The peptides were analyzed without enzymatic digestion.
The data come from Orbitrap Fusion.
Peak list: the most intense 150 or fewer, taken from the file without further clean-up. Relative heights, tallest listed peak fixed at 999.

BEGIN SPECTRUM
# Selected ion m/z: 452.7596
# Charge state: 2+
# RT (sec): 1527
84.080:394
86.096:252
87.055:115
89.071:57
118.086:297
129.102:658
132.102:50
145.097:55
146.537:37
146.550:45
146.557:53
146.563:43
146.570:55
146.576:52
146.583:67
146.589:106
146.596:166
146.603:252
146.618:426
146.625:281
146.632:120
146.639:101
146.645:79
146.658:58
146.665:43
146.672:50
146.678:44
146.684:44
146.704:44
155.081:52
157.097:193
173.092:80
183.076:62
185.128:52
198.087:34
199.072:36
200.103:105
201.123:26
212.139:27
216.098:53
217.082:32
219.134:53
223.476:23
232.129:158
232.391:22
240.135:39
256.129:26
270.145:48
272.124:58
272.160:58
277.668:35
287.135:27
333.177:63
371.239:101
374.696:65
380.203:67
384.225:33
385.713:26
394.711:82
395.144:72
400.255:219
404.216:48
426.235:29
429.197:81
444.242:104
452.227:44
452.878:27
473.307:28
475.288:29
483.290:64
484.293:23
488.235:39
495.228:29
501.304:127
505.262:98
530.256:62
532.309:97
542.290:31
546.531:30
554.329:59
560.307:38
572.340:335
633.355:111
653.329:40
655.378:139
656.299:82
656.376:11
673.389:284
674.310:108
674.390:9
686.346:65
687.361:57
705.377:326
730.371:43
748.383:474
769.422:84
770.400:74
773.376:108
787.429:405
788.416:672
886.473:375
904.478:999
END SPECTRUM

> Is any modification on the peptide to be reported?
No, nothing to report.

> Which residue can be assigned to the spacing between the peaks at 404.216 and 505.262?
Subtraction gives 101.046, which matches the residue mass of threonine (T) (101.048).

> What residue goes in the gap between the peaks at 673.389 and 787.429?
The interval measures 114.040 and matches asparagine (N), residue mass 114.043.

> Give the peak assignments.
118.09: y1 +V, 232.13: y2 +N, 333.18: y3 +T, 404.22: y4 +A, 505.26: y5 +T, 400.26: b4, 501.30: b5 +T, 572.34: b6 +A, 673.39: b7 +T, 787.43: b8 +N, 488.24: y5-NH3, 212.14: b2-H2O, 483.29: b5-H2O, 554.33: b6-H2O, 277.67: b6-H2O 2+, 655.38: b7-H2O, 769.42: b8-H2O, 770.40: b8-NH3, 473.31: a5, 444.24: parent-NH3 2+, 272.16: internal TAV, 84.08: imm. K-NH3, 87.06: imm. N, 484.29: b5-H2O 13C, 656.38: b7-H2O 13C, 674.39: b7 13C

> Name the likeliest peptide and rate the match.
* KTAVTATNV: confident
Probably co-isolated: AQSKDGSIV [z=2] - 200.10: b2, 287.14: b3, 530.26: b5, 674.31: b7, 705.38: y7